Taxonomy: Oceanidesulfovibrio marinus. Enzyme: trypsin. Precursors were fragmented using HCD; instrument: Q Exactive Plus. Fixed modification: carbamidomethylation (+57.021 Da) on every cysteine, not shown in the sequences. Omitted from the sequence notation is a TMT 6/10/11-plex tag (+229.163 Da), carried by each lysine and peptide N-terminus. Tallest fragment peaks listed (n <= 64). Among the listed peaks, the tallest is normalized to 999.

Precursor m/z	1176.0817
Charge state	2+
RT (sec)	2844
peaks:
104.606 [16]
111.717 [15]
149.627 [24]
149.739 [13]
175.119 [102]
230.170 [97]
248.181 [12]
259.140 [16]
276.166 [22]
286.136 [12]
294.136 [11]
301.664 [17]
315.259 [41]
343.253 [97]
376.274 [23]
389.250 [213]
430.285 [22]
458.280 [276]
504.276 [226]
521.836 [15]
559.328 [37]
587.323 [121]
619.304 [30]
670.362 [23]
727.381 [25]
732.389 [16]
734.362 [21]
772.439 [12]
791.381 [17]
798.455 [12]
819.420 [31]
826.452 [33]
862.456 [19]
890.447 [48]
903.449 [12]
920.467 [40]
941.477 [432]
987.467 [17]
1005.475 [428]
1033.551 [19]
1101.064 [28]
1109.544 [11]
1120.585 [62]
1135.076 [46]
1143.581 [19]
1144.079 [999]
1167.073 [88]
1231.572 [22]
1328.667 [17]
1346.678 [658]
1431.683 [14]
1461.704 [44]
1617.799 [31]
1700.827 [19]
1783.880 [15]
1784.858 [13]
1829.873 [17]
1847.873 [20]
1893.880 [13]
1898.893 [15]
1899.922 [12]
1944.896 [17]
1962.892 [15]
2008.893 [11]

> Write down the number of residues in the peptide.
Length: 19 residues.

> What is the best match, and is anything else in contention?
LDEM[+15.9949]GVDPESITSLDDLTR
Assignment confidence: 99%
Other candidates: none

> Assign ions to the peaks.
[(175.12, "y1"), (230.17, "tag ion"), (259.14, "y2-NH3"), (276.17, "y2"), (315.26, "a1"), (343.25, "b1"), (389.25, "y3"), (430.29, "a2"), (458.28, "b2"), (504.28, "y4"), (559.33, "a3"), (587.32, "b3"), (619.30, "y5"), (670.36, "b4-CH4SO"), (727.38, "b5-CH4SO"), (732.39, "y6"), (734.36, "b4"), (791.38, "b5"), (819.42, "y7"), (826.45, "b6-CH4SO"), (862.46, "a6"), (890.45, "b6"), (903.45, "y8-NH3"), (920.47, "y8"), (941.48, "b7-CH4SO"), (987.47, "b7-H2O"), (1005.48, "b7"), (1033.55, "y9"), (1120.59, "y10"), (1144.08, "p-CH4SO^2"), (1167.07, "p-H2O^2"), (1231.57, "b9"), (1328.67, "y12-H2O"), (1346.68, "y12"), (1431.68, "b11"), (1461.70, "y13"), (1617.80, "y15"), (1700.83, "y16-CH4SO"), (1783.88, "b15-CH4SO"), (1829.87, "b15-H2O"), (1847.87, "b15"), (1893.88, "y17"), (1898.89, "b16-CH4SO"), (1944.90, "b16-H2O"), (1962.89, "b16"), (2008.89, "y18")]